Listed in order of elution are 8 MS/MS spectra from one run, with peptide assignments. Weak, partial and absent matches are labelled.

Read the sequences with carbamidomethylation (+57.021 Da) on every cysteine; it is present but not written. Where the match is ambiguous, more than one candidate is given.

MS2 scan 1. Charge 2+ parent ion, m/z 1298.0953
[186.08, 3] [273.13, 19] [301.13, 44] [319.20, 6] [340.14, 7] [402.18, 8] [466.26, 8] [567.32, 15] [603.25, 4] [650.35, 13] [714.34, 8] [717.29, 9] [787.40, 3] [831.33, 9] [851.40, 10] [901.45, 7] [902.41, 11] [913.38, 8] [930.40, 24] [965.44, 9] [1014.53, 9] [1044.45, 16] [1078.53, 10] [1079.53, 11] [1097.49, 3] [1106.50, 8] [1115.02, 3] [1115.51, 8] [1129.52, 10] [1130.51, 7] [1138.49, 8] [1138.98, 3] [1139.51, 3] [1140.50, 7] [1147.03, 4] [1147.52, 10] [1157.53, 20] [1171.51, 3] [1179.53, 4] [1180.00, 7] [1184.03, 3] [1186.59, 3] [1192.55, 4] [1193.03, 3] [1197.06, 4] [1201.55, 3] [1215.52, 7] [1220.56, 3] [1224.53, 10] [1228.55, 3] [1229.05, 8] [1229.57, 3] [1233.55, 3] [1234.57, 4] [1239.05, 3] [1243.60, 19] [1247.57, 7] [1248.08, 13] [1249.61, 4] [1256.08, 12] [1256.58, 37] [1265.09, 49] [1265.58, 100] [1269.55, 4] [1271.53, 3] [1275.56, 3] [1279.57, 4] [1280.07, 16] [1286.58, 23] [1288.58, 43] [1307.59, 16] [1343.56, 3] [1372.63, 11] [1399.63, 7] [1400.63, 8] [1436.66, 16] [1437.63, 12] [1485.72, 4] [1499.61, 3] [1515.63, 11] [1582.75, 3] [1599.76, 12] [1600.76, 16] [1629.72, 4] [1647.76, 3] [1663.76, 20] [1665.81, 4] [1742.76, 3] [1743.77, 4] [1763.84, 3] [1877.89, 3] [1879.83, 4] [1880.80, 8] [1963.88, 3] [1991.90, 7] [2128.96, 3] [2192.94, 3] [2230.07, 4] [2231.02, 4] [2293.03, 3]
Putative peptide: HYTSNNNVNIEGGDINHM[+15.9949]TFTAK at M+2, 99%
Calculated mass: 2592.1663 Da
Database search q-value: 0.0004
Peak annotations: y3 = 319.20, y4 = 466.26, y5 = 567.32, y6 = 714.34, y7 = 851.40, y8 = 965.44, y9 = 1078.53, y12 = 1307.59, y13 = 1436.66, y15 = 1663.76, y21 = 2293.03, y21++ = 1147.03, y22++ = 1228.55, b2 = 301.13, b3 = 402.18, b5 = 603.25, b6 = 717.29, b7 = 831.33, b8 = 930.40, b9 = 1044.45, b10 = 1157.53, b11 = 1286.58, b13 = 1400.63, b14 = 1515.63, b16 = 1742.76, b17 = 1879.83, y6-CH4SO = 650.35, y7-CH4SO = 787.40, y8-CH4SO = 901.45, y9-CH4SO = 1014.53, y11-NH3 = 1233.55, y12-CH4SO = 1243.60, y13-CH4SO = 1372.63, y14-CH4SO = 1485.72, y15-CH4SO = 1599.76, y21-CH4SO++ = 1115.02, y21-NH3++ = 1138.49, b8-NH3 = 913.38, b10-H2O = 1139.51, b10-NH3 = 1140.50, b11-NH3 = 1269.55, b21-H2O++ = 1179.53, b21-NH3++ = 1180.00, b22-NH3++ = 1215.52, a2 = 273.13, a8 = 902.41, precursor-NH3++ = 1288.58, y9 iso1 = 1079.53, y21-CH4SO++ iso1 = 1115.51, y21++ iso1 = 1147.52, y22++ iso1 = 1229.05, y15-CH4SO iso1 = 1600.76, b16 iso1 = 1743.77

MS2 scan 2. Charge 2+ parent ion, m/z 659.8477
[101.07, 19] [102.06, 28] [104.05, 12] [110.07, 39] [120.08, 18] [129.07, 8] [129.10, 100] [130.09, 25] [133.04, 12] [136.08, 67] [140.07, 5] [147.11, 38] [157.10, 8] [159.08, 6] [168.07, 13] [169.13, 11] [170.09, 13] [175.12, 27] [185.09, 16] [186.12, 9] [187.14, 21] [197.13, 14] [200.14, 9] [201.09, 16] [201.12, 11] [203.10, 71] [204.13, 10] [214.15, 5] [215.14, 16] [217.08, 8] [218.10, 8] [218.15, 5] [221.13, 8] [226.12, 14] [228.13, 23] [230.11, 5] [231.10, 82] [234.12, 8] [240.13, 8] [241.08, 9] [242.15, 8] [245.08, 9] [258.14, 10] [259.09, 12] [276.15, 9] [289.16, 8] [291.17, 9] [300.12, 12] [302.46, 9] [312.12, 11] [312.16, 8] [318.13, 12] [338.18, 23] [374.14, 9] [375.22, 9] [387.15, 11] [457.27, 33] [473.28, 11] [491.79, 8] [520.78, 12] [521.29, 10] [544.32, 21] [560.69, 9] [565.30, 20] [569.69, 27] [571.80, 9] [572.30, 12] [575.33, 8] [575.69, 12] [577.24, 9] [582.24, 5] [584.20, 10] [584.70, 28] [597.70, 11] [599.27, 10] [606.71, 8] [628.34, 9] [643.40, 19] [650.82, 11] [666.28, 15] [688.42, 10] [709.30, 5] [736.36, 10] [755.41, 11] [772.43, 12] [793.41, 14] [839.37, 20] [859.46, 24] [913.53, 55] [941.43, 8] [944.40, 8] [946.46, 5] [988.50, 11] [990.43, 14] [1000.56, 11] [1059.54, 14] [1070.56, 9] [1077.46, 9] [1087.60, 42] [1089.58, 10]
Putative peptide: TESSPQLTVVEK at M+1, 99%
Calculated mass: 1316.6824 Da
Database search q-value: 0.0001
Peak annotations: y1 = 147.11, y2 = 276.15, y3 = 375.22, y5 = 575.33, y6 = 688.42, y8 = 913.53, y8++ = 457.27, y9 = 1000.56, y10 = 1087.60, b2 = 231.10, b3 = 318.13, y1-H2O = 129.10, y1-NH3 = 130.09, y2-H2O = 258.14, y9-H2O++ = 491.79, y10-NH3 = 1070.56, b3-H2O = 300.12, b4-H2O = 387.15, a2 = 203.10, imm. Q = 101.07, imm. E = 102.06

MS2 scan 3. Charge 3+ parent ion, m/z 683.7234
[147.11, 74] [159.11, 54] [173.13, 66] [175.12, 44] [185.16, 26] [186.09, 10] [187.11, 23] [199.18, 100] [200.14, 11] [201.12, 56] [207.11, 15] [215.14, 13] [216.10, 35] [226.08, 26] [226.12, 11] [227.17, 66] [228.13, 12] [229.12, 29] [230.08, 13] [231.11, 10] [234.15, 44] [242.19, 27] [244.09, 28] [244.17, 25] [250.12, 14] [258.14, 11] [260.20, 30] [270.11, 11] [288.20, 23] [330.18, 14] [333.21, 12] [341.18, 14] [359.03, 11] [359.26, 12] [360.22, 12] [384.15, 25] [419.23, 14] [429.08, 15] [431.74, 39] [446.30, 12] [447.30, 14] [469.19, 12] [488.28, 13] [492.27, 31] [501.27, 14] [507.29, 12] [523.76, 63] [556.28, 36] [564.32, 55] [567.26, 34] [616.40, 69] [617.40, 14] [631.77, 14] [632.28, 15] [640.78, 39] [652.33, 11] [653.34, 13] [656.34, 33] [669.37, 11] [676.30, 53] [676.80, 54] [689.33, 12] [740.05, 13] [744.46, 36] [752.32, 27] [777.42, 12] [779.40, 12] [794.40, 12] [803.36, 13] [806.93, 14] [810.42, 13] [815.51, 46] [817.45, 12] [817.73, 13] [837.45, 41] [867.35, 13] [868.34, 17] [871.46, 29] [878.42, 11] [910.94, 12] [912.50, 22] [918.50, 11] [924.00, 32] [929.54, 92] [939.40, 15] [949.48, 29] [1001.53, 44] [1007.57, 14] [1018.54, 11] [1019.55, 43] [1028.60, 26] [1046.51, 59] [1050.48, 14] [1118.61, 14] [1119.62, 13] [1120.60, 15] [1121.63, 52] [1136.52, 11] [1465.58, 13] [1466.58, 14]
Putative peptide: KIFVQSNTTVNAQGTVVLK at M+2, 99%
Calculated mass: 2046.1473 Da
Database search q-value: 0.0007
Peak annotations: y1 = 147.11, y2 = 260.20, y3 = 359.26, y6 = 616.40, y7 = 744.46, y8 = 815.51, y9 = 929.54, y10 = 1028.60, b2 = 242.19, b7 = 817.45, b8 = 918.50, b9 = 1019.55, b10 = 1118.61, y9-NH3 = 912.50, b9-H2O = 1001.53, b9-H2O++ = 501.27, int. GTV = 258.14

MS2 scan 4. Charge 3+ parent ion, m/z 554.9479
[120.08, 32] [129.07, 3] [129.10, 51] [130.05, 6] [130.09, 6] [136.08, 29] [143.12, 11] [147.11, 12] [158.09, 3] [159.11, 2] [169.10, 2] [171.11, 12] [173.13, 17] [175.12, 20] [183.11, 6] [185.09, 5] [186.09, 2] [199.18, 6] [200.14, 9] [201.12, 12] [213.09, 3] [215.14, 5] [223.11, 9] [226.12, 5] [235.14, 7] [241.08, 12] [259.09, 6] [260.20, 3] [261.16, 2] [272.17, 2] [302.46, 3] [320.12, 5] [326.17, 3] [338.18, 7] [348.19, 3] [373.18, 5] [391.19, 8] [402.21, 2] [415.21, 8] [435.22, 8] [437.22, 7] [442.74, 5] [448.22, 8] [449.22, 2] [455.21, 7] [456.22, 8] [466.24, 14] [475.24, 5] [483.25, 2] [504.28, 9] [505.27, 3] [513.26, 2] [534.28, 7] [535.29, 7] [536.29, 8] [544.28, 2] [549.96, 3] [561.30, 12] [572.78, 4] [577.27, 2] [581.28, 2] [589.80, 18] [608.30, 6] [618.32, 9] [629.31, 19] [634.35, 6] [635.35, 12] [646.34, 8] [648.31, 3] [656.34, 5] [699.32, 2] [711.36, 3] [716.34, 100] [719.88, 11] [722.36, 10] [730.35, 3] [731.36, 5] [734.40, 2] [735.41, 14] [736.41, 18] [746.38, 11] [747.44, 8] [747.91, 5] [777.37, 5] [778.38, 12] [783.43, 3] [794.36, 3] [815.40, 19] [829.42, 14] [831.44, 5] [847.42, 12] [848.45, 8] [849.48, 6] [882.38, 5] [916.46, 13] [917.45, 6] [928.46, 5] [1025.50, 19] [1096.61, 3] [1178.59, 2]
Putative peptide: KFGDIGQTVSYQYR at M+1, 99%
Calculated mass: 1660.8209 Da
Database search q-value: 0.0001
Peak annotations: y1 = 175.12, y2 = 338.18, y3 = 466.24, y4 = 629.31, y5 = 716.34, y6 = 815.40, y7 = 916.46, b4 = 448.22, b5 = 561.30, b6 = 618.32, b7 = 746.38, b8 = 847.42, y1-NH3 = 158.09, y3-NH3 = 449.22, y5-NH3 = 699.32, b5-NH3 = 544.28, b8-H2O = 829.42, b8-H2O++ = 415.21, b11-H2O = 1178.59, b11-H2O++ = 589.80, int. IG-CO = 143.12, int. IG = 171.11, int. TV-CO = 173.13, int. TV-H2O = 183.11, int. GQ = 186.09, int. TV = 201.12, int. FGD = 320.12, imm. F = 120.08, imm. Y = 136.08

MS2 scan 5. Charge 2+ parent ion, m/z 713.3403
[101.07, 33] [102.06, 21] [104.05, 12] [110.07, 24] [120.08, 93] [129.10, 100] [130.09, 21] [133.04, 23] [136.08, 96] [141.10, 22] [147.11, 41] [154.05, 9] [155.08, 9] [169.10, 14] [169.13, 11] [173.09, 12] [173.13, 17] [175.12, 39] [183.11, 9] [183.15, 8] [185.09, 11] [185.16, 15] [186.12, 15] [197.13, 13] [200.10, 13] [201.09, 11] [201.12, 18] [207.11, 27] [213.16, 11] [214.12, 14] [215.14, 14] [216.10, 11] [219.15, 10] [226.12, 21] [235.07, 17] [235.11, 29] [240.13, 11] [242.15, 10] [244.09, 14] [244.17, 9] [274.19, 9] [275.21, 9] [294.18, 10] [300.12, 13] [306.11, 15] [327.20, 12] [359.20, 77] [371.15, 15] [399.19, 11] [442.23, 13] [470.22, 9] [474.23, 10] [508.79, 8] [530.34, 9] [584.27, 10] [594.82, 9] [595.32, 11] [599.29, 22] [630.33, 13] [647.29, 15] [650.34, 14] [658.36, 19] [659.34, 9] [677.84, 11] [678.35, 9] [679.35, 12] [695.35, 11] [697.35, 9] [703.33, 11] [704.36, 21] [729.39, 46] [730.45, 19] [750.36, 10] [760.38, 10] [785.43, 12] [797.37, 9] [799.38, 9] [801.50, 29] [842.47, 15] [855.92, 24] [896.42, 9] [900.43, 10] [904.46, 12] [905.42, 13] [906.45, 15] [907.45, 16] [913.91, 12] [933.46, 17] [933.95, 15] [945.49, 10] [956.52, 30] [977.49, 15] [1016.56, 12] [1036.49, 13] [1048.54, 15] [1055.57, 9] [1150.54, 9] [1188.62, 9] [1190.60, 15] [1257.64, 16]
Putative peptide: SM[+15.9949]AAAANFAWVNR at M+1, 50%
Peak annotations: y1 = 175.12, y7 = 906.45, y8 = 977.49, y9 = 1048.54, y11 = 1190.60, b2 = 235.07, b3 = 306.11, imm. M = 104.05, imm. F = 120.08

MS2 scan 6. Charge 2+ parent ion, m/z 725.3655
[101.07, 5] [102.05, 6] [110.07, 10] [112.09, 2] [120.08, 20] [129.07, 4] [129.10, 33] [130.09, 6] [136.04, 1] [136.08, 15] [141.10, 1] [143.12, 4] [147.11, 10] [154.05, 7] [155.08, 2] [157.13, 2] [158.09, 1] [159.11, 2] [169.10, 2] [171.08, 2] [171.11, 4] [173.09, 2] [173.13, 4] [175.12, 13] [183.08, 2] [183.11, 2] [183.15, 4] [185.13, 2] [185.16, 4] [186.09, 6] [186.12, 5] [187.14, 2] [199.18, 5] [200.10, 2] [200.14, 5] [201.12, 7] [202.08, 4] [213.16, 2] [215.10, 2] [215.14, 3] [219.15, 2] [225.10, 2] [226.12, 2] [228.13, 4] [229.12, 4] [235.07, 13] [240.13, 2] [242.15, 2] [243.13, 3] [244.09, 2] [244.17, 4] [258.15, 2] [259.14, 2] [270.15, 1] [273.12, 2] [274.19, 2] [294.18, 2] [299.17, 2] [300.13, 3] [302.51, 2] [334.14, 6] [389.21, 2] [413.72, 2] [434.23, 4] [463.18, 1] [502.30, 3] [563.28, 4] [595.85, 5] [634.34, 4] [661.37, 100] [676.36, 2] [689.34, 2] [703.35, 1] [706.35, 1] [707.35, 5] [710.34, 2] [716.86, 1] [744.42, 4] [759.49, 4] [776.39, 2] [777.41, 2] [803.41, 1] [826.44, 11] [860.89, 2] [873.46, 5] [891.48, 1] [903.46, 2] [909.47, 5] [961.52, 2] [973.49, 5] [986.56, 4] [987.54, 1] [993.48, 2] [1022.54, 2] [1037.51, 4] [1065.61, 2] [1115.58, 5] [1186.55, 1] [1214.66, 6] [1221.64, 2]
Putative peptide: SM[+15.9949]VELELELNQK at M+1, 90%
Calculated mass: 1447.7228 Da
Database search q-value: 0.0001
Peak annotations: y1 = 147.11, y3 = 389.21, y4 = 502.30, y6 = 744.42, y7 = 873.46, y8 = 986.56, y9 = 1115.58, y10 = 1214.66, b2 = 235.07, b3 = 334.14, b4 = 463.18, y1-H2O = 129.10, y1-NH3 = 130.09, y2-NH3 = 258.15, b2-CH4SO = 171.08, b3-CH4SO = 270.15, imm. Q = 101.07, imm. E = 102.05

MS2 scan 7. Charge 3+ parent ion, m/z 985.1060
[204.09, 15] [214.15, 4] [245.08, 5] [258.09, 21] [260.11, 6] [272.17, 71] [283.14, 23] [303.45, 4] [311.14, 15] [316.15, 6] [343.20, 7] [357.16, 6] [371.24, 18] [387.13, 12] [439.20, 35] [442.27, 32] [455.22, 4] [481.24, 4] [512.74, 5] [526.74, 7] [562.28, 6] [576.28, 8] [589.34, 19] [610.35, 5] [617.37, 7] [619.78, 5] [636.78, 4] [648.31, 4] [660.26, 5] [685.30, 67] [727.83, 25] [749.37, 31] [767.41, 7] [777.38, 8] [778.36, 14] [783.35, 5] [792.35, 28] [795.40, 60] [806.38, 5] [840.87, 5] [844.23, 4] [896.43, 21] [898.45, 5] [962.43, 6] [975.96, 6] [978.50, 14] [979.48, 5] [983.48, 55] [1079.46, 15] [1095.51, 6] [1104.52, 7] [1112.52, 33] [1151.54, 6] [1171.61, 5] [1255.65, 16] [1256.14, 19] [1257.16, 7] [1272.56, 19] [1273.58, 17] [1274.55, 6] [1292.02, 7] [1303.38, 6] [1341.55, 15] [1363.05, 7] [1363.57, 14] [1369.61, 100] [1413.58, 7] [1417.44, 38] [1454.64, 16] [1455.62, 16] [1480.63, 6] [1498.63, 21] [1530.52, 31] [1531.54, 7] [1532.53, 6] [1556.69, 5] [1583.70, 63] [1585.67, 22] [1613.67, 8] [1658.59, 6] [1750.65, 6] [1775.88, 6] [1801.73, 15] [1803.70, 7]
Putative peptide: KVDVESHPCVSTDEPCESFCFAVPR at M+1, 99%
Calculated mass: 2951.2888 Da
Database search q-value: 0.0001
Peak annotations: y2 = 272.17, y3 = 371.24, y5 = 589.34, y6 = 749.37, y7 = 896.43, y8 = 983.48, y9 = 1112.52, y10 = 1272.56, y10++ = 636.78, y11 = 1369.61, y11++ = 685.30, y12 = 1498.63, y13 = 1613.67, y15 = 1801.73, y18++ = 1079.46, y23++ = 1363.05, b3 = 343.20, b4 = 442.27, b7 = 795.40, b9++ = 526.74, b10 = 1151.54, b10++ = 576.28, b13 = 1454.64, b13++ = 727.83, b14 = 1583.70, b14++ = 792.35, b15++ = 840.87, y9-NH3 = 1095.51, y12-H2O = 1480.63, b7-H2O = 777.38, b14-H2O++ = 783.35, a7 = 767.41, int. DE = 245.08, int. PC = 258.09, int. CV = 260.11, int. VES = 316.15, int. PCV = 357.16, int. EPC = 387.13, int. PCVSTD = 660.26

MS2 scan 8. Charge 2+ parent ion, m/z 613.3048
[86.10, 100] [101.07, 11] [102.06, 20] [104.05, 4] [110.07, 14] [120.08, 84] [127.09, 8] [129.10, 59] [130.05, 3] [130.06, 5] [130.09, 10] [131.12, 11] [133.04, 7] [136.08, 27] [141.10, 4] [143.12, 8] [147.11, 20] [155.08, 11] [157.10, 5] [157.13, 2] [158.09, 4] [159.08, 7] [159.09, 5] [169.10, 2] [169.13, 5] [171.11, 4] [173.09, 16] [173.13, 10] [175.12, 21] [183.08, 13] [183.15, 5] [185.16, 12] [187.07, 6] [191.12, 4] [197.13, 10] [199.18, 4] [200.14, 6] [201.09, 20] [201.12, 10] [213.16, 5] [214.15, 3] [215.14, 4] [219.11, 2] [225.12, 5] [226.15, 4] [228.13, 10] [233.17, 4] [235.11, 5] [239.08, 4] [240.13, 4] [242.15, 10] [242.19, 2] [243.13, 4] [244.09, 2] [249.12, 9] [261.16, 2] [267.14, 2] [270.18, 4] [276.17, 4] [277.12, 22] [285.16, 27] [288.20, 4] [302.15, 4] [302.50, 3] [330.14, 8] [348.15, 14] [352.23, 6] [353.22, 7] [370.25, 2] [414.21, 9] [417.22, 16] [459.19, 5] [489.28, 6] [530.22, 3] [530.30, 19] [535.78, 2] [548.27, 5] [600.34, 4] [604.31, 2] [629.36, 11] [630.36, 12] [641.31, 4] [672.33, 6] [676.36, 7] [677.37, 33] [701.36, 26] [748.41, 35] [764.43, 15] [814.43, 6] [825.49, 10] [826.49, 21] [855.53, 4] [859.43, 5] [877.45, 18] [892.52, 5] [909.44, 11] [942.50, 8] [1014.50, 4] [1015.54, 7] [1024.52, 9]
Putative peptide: EAFEAFINQR at M+1, 99%
Calculated mass: 1223.5935 Da
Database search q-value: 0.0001
Peak annotations: y1 = 175.12, y3 = 417.22, y4 = 530.30, y5 = 677.37, y6 = 748.41, y7 = 877.45, y8 = 1024.52, b2 = 201.09, b3 = 348.15, y1-NH3 = 158.09, y7-H2O = 859.43, b2-H2O = 183.08, b3-H2O = 330.14, b4-H2O = 459.19, b5-H2O = 530.22, a1 = 102.06, a2 = 173.09, int. AF-CO = 191.12, int. IN-CO = 200.14, int. AF = 219.11, int. IN = 228.13, int. FI-CO = 233.17, int. FE-CO = 249.12, int. FI = 261.16, int. FE = 277.12, imm. L/I = 86.10, imm. Q = 101.07, imm. F = 120.08

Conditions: The sample was prepared from Nasonia vitripennis. The digestion used trypsin. For these measurements the instrument was Q Exactive HF.